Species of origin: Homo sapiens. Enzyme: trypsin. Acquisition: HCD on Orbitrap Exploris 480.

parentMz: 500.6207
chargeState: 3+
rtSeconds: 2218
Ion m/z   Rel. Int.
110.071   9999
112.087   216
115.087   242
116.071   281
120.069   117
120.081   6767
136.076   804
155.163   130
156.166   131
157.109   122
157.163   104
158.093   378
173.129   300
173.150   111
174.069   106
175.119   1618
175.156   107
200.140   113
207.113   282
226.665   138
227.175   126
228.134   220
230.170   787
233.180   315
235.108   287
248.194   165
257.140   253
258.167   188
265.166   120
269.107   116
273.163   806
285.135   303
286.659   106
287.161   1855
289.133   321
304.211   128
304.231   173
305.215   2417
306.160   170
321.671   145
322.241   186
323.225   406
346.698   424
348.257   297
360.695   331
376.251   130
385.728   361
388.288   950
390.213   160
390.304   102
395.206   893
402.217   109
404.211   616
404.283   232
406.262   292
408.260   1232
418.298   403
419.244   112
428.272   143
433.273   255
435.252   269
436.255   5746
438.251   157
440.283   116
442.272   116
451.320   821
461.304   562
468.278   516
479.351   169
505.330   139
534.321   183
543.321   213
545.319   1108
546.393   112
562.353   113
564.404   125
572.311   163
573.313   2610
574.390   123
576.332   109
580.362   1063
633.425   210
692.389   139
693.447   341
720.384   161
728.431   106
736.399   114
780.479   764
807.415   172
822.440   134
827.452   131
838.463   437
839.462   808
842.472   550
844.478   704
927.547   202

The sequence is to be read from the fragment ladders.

Precursor at m/z 500.6207 and 3+, hence neutral mass 1498.840 Da.

y ladder, starting at 19.018 for water plus a proton, read from the C-terminus:
y2 580.362: +561.344 = maybe E + K(+304.21); order not shown
y3 693.447: +113.085 = L/I
y4 780.479: +87.032 = S
y5 927.547: +147.068 = F
From the last y ion to the intact peptide (MH+): 572.30 = maybe H + M, after taking off the terminal +304.21; order not shown

b ions: N-terminus first, starting mass one proton (1.007):
b1 436.255: +435.248 = M with the terminal +304.21
b2 573.313: +137.058 = H
b3 720.384: +147.071 = F
b4 807.415: +87.031 = S
From the last b ion up to MH+ less water: 674.42 = a gap (residues unknown)

Sequence with mass gaps: [TMTpro]-MHFSL[561.344]. Read L as L or I.

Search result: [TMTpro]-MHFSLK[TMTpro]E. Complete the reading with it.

- K[TMTpro]E: calculated 561.345, observed 561.344
Peptide mass: 1498.846 Da (calculated).

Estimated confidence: very strong
Assignments: 110.07 -> immonium H, 120.08 -> immonium F, 207.11 -> int(FS-CO), 235.11 -> int(FS), 257.14 -> int(HF-CO), 285.14 -> int(HF), 287.16 -> b2^2, 305.22 -> whole tag, 360.70 -> b3^2, 395.21 -> b4-H2O^2, 404.21 -> b4^2, 408.26 -> a1, 436.26 -> b1, 545.32 -> a2, 546.39 -> int(LK[TMTpro]), 562.35 -> y2-H2O, 573.31 -> b2, 580.36 -> y2, 633.43 -> int(SLK[TMTpro]), 692.39 -> a3, 693.45 -> y3, 720.38 -> b3, 780.48 -> y4, 807.42 -> b4, 927.55 -> y5